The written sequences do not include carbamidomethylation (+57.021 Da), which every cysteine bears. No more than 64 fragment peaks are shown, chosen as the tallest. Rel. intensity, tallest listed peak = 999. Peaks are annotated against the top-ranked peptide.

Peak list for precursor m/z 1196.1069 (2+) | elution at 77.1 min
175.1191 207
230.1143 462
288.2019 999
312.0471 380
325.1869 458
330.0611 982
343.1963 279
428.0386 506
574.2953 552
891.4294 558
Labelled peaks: 175.1191 is y(1), 230.1143 is b(3), 288.2019 is y(2), 325.1869 is b(4)-H2O, 343.1963 is b(4), 574.2953 is y(5), 891.4294 is y(8)
Possible sequences:
1) GATLIGSGIETMQQISMVGNDLR (0.90)
Elemental formula: C99H171N29O35S2
Mass error: +2.5 ppm
Share of listed intensity explained: 65%
Backbone bonds with an ion: 6 of 22
Observed mass: 2390.199 Da
Stretches of unproven order: G1-T3, I5-I15, S16-V18, G19-D21

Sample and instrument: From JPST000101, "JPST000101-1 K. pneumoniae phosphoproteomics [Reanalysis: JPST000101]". The sample originates from Klebsiella pneumoniae. Bacterial proteins digested, phosphopeptides enriched, analysed by LC-MS/MS on a TripleTOF 5600. The sample was digested using trypsin. Instrument of acquisition: TripleTOF 5600.